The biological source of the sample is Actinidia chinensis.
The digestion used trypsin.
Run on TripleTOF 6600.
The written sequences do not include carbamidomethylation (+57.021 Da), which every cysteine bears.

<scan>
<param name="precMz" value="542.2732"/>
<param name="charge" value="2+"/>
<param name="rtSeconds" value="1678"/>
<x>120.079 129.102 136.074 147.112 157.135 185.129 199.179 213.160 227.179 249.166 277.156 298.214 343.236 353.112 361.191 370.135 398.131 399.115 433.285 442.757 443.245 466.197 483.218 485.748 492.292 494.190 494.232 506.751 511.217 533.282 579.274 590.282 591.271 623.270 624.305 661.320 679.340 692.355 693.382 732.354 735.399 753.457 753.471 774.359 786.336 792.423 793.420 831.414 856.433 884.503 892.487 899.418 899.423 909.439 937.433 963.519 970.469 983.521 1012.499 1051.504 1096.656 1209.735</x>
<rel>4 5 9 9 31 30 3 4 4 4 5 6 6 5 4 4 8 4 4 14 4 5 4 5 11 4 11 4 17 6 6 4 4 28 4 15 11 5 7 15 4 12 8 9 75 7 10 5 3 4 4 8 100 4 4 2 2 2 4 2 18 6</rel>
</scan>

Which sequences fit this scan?
1. ALLYESMEK 99%

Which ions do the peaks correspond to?
147.112 → y1
494.232 → y4
623.270 → y5
786.336 → y6
899.418 → y7
1012.499 → y8
506.751 → y8^2+
185.129 → b2
298.214 → b3
937.433 → b8
129.102 → y1-18
157.135 → a2
909.439 → a8
136.074 → Imm-Y

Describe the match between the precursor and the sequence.
Calculation gives m/z 542.2732, hence an error of 0.0 ppm.